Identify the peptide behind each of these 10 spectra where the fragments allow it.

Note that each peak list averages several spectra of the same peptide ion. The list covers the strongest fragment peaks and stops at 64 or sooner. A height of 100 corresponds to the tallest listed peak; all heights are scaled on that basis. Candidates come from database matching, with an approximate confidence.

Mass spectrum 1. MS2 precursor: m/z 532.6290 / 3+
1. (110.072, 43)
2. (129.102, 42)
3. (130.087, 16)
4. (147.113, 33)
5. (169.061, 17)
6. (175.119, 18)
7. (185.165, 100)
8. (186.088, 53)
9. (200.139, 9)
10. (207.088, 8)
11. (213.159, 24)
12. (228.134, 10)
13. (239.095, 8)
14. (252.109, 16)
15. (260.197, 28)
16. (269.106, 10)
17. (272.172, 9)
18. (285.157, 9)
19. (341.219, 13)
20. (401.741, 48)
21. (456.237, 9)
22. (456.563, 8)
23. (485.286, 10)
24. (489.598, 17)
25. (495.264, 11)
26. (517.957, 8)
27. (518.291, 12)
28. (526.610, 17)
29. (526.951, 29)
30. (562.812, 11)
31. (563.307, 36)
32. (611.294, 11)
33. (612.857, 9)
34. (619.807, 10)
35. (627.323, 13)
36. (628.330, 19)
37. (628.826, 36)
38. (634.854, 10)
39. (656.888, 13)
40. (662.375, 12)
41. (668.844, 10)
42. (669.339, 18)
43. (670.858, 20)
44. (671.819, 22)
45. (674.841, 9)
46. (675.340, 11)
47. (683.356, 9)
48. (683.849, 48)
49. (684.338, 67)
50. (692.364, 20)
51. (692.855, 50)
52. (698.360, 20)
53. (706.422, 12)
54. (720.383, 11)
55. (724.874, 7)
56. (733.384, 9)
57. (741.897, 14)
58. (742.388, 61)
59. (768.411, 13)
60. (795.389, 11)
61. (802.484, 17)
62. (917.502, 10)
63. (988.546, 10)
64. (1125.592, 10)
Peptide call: VRNGAEAITQQRPR (90%); or IVQMHANKREEIK (5%)
Different peptides fit this precursor.
Modified residues: none; Calculated monoisotopic mass: 1594.8652 Da; From protein: HTH-type transcriptional regulator UlaR (ulaR, P0A9W0)
Identified fragments (top candidate): 175.119 = y1; 272.172 = y2; 485.286 = y8^2; 670.858 = y12^2; 627.323 = b6; 698.360 = b7; 768.411 = y6-NH3; 526.951 = p-NH3^3

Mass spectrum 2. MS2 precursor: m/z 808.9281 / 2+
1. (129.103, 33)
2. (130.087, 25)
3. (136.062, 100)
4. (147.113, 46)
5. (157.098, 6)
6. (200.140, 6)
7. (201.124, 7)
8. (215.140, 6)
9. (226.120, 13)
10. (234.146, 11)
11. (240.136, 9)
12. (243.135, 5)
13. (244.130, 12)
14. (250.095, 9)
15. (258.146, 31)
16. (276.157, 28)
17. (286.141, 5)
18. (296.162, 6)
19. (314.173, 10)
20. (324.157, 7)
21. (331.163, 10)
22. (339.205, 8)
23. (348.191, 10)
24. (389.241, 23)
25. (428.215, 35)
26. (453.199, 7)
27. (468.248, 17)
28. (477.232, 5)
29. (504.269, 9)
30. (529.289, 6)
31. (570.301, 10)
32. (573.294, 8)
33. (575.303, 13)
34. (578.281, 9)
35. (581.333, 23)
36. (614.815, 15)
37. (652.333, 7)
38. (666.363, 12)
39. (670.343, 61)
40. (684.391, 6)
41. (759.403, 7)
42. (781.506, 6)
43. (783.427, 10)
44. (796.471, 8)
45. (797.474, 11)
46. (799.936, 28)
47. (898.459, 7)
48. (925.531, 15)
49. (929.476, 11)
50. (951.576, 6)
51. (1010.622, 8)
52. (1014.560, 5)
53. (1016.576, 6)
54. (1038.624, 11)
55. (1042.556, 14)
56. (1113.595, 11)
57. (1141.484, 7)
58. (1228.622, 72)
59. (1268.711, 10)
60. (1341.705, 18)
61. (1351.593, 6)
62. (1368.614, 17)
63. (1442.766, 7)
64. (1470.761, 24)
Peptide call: VGESLDRTAIADIEK (99%)
Modified residues: none; Calculated monoisotopic mass: 1615.8417 Da
Identified fragments: 147.113 = y1; 276.157 = y2; 389.241 = y3; 504.269 = y4; 575.303 = y5; 1016.576 = y9; 666.363 = y12^2; 157.098 = b2; 286.141 = b3; 929.476 = b9; 1042.556 = b10; 1113.595 = b11; 1228.622 = b12; 614.815 = b12^2; 1341.705 = b13; 1470.761 = b14; 130.087 = y1-NH3; 1442.766 = y13-H2O; 468.248 = b5-H2O; 129.103 = a2; 258.146 = a3; 1014.560 = a10; 201.124 = internal SL; 215.140 = internal IE-CO; 243.135 = internal IE

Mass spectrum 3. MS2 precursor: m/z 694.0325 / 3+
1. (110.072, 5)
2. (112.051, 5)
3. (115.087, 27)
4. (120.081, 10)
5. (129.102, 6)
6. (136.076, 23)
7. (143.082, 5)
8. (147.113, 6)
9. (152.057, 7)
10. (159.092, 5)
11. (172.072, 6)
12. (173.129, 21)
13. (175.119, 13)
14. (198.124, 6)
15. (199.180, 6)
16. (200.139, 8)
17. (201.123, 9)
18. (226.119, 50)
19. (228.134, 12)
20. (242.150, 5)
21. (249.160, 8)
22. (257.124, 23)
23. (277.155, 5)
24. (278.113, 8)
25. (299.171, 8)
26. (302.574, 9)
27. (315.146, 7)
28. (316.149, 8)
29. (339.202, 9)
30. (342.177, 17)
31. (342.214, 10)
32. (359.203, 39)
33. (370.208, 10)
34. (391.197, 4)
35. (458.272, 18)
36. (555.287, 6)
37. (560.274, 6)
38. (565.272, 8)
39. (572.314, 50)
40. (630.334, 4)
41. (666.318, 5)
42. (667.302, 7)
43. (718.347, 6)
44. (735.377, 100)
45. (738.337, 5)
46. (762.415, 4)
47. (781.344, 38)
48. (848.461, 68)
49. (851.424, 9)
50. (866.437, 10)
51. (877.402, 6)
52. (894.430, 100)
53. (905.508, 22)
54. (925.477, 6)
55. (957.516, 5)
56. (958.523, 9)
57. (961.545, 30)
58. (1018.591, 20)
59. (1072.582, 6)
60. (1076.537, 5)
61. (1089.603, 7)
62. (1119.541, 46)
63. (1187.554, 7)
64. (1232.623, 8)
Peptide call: VLPNSHSLIQRRM[Oxidation]QNDR (90%)
Modified residues: oxidation on M13; Calculated monoisotopic mass: 2079.0756 Da
Identified fragments: 175.119 = y1; 1119.541 = y8; 560.274 = y8^2; 1232.623 = y9; 735.377 = b7; 848.461 = b8; 961.545 = b9; 1089.603 = b10; 630.334 = b6-H2O; 718.347 = b7-NH3; 1072.582 = b10-NH3; 110.072 = imm H

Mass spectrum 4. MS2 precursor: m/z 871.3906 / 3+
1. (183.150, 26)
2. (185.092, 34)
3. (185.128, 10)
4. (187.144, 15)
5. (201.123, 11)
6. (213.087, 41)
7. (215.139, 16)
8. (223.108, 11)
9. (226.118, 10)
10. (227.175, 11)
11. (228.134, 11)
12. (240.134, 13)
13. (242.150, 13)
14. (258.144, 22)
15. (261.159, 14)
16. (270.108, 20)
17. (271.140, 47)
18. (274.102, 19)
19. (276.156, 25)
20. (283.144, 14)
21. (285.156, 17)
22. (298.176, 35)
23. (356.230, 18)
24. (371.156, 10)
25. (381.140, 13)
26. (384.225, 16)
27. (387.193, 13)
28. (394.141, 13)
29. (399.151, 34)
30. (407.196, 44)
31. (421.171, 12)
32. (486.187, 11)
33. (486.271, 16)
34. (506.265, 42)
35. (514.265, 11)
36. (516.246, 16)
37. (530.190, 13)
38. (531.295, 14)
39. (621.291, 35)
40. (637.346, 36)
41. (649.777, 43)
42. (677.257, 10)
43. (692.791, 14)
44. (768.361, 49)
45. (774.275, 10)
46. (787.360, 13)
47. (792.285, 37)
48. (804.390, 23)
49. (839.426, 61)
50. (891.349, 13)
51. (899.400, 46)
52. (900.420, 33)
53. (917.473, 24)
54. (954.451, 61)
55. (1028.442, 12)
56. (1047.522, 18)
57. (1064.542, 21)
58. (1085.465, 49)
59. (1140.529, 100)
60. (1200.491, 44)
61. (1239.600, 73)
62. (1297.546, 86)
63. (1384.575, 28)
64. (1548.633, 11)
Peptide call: VGN[Deamidated]LFSADLFYSPDGEMFDVMEK (99%)
Modified residues: deamidation on N3; Calculated monoisotopic mass: 2611.1498 Da; From protein: Purine nucleoside phosphorylase DeoD-type (deoD, P0ABP8)
Identified fragments: 276.156 = y2; 407.196 = y3; 506.265 = y4; 621.291 = y5; 768.361 = y6; 899.400 = y7; 1028.442 = y8; 1085.465 = y9; 1200.491 = y10; 1297.546 = y11; 1384.575 = y12; 692.791 = y12^2; 258.144 = y2-H2O; 514.265 = b5-H2O; 787.360 = b8-H2O; 1047.522 = b10-H2O; 270.108 = internal PDG; 274.102 = internal SAD; 387.193 = internal SADL; 394.141 = internal MFD; 399.151 = internal PDGE; 421.171 = internal FSAD; 530.190 = internal PDGEM; 677.257 = internal PDGEMF

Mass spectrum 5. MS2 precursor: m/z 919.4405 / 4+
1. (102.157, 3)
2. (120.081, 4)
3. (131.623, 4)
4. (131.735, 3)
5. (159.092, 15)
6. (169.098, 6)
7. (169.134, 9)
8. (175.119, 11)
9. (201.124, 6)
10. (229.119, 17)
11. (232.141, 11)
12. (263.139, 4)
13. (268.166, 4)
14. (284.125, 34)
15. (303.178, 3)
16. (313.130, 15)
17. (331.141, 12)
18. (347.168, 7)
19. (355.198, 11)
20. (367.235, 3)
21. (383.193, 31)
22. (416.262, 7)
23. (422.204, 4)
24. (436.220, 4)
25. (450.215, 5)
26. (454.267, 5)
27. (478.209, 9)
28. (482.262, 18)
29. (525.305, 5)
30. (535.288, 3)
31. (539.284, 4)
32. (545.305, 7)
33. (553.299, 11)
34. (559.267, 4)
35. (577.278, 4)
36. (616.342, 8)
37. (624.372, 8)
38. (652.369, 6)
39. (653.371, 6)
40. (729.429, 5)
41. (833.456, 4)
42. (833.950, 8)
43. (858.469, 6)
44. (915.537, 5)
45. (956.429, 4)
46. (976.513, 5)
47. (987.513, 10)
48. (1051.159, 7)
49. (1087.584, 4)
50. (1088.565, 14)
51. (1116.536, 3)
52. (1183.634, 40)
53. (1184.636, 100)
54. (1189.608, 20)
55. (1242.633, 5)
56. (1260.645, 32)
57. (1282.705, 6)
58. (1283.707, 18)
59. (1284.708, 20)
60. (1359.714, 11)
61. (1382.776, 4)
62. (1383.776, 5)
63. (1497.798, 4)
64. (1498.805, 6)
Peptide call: VEVPVLGIVEN[Deamidated]MSVHIC[Carbamidomethyl]SNC[Carbamidomethyl]GHHEPIFGTGGAEK (35%); or VEVPVLGIVENMSVHIC[Carbamidomethyl]SN[Deamidated]C[Carbamidomethyl]GHHEPIFGTGGAEK (25%)
These differ only in where the modification sits.
Identified fragments (top candidate): 976.513 = y10; 553.299 = y11^2; 1242.633 = y12; 1051.159 = y29^3; 1116.536 = y31^3; 229.119 = b2; 1087.584 = y11-H2O; 1088.565 = y11-NH3; 201.124 = a2; 120.081 = imm F

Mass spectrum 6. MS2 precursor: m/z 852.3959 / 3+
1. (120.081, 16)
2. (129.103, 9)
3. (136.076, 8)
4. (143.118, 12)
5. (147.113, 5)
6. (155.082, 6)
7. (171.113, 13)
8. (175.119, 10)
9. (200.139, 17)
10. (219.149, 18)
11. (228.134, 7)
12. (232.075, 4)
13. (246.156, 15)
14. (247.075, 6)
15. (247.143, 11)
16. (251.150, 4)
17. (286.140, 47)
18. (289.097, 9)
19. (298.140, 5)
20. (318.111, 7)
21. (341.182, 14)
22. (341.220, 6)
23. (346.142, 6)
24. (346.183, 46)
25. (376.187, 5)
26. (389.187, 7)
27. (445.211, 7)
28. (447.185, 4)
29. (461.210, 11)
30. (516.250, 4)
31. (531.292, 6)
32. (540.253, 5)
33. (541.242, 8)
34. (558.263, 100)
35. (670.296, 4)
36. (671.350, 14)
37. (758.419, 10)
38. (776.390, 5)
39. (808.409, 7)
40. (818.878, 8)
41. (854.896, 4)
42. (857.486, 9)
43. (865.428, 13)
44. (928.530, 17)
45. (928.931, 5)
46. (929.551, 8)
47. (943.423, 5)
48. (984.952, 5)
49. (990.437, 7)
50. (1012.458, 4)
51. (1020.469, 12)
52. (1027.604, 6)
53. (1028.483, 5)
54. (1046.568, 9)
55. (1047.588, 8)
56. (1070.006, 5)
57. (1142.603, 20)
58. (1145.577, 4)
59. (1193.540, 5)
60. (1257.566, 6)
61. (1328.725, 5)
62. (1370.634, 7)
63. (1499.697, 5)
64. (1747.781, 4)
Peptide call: VADMVANFAHEIDNYGHIPN[Deamidated]GNR (98%)
Modified residues: deamidation on N20; Calculated monoisotopic mass: 2554.1659 Da
Identified fragments: 175.119 = y1; 346.183 = y3; 461.210 = y4; 558.263 = y5; 671.350 = y6; 808.409 = y7; 865.428 = y8; 1028.483 = y9; 1257.566 = y11; 1370.634 = y12; 1499.697 = y13; 818.878 = y14^2; 984.952 = y17^2; 1020.469 = y18^2; 1070.006 = y19^2; 171.113 = b2; 286.140 = b3; 516.250 = b5; 1747.781 = b16; 541.242 = y5-NH3; 143.118 = a2; 247.075 = internal DM; 251.150 = internal HI; 318.111 = internal ADM; 346.142 = internal DMV; 120.081 = imm F; 136.076 = imm Y

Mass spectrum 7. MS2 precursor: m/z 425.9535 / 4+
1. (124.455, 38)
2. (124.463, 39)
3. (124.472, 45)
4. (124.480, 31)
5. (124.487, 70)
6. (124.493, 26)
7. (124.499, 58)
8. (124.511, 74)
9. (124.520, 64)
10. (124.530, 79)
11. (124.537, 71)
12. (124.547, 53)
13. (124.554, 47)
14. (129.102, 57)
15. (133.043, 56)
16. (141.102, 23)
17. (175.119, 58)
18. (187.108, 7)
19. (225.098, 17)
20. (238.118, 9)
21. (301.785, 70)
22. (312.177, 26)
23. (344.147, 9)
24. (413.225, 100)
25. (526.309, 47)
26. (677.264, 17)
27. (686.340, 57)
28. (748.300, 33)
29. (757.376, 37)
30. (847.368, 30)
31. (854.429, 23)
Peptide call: VSHHAEDAPAC[Carbamidomethyl]ITHR (99%)
Modified residues: carbamidomethylation on C11; Calculated monoisotopic mass: 1699.7849 Da; From protein: ABC transporter ATP-binding protein ModF (modF, P31060)
Identified fragments: 175.119 = y1; 312.177 = y2; 413.225 = y3; 526.309 = y4; 686.340 = y5; 757.376 = y6; 854.429 = y7; 187.108 = b2; 847.368 = b8; 133.043 = imm C(cam)

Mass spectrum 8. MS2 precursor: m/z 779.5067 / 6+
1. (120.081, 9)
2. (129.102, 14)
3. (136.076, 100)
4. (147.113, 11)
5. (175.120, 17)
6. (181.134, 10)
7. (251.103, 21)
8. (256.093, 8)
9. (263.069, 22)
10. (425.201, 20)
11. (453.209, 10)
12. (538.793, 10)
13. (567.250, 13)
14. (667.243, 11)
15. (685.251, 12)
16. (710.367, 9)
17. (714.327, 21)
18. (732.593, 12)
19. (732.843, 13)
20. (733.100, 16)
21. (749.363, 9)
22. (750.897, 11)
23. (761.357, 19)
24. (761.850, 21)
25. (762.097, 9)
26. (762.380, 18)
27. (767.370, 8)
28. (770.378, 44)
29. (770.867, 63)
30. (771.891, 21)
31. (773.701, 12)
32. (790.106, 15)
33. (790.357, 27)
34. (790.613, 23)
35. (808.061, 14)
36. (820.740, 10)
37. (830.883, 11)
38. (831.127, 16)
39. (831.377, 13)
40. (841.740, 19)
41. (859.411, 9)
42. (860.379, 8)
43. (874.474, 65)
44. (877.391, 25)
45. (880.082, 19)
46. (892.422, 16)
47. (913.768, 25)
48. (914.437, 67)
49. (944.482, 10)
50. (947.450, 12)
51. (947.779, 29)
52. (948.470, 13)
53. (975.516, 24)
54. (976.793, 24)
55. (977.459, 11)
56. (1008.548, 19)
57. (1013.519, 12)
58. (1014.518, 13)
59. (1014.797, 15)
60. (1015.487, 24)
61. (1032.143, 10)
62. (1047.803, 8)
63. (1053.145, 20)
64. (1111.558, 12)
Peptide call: VDTHNFYGTDSDYDDSTTDTATM[Oxidation]RFEHDINDNTTIRNTTR (90%)
Modified residues: oxidation on M23; Calculated monoisotopic mass: 4670.9964 Da; From protein: Catecholate siderophore receptor Fiu (fiu, P75780)
Identified fragments: 175.120 = y1; 538.793 = y9^2; 767.370 = y13^2; 808.061 = y20^3; 841.740 = y21^3; 880.082 = y22^3; 913.768 = y23^3; 947.450 = y24^3; 1014.797 = y26^3; 1053.145 = y27^3; 453.209 = b4; 567.250 = b5; 714.327 = b6; 877.391 = b7; 860.379 = b7-NH3; 120.081 = imm F; 136.076 = imm Y; 947.779 = y24^3 13C

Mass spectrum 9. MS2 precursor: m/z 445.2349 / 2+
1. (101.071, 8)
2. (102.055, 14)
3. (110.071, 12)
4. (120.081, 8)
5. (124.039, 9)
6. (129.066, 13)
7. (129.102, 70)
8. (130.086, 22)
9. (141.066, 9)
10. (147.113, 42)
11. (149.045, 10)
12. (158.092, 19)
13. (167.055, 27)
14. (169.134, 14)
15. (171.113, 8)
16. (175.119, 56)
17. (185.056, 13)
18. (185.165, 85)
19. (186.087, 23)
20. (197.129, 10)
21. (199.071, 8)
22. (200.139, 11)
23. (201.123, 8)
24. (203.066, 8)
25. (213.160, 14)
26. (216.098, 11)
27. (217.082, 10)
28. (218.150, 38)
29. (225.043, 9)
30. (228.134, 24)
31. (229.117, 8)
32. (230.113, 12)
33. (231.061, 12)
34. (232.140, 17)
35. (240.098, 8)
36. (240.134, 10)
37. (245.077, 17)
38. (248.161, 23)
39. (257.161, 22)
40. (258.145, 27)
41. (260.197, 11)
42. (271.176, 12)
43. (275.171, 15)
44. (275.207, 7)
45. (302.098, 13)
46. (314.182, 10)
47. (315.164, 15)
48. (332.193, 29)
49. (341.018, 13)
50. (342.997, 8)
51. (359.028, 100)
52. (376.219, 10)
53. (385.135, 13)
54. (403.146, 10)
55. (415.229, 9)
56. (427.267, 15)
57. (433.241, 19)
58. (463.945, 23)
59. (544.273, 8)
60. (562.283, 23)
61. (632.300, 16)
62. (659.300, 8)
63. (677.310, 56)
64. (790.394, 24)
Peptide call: VLDEGTQK (99%)
Modified residues: none; Calculated monoisotopic mass: 888.4553 Da; From protein: Thymidylate synthase (thyA, P0A884)
Identified fragments: 147.113 = y1; 275.171 = y2; 376.219 = y3; 433.241 = y4; 562.283 = y5; 677.310 = y6; 790.394 = y7; 213.160 = b2; 129.102 = y1-H2O; 130.086 = y1-NH3; 257.161 = y2-H2O; 258.145 = y2-NH3; 415.229 = y4-H2O; 544.273 = y5-H2O; 659.300 = y6-H2O; 185.165 = a2; 302.098 = internal DEG; 403.146 = internal DEGT; 101.071 = imm Q; 102.055 = imm E

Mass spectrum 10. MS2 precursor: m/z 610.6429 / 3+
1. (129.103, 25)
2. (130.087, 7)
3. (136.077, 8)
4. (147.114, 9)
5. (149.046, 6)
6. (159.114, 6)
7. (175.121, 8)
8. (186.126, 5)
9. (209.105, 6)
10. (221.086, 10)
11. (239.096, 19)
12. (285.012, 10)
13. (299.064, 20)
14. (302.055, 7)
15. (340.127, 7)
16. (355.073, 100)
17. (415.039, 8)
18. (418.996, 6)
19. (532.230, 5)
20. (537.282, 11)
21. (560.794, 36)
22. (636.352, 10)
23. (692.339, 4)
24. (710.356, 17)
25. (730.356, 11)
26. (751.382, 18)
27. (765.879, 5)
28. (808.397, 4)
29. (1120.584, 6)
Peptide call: VSLAHSDPSGKDVAYQR (90%)
Modified residues: none; Calculated monoisotopic mass: 1828.9068 Da
Identified fragments: 175.121 = y1; 537.282 = y4; 636.352 = y5; 751.382 = y6; 1120.584 = y10; 560.794 = y10^2; 730.356 = y13^2; 765.879 = y14^2; 710.356 = b7; 692.339 = b7-H2O; 159.114 = a2; 340.127 = internal HSD; 136.077 = imm Y

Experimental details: Sample source (organism): Escherichia coli. Fragmented using HCD.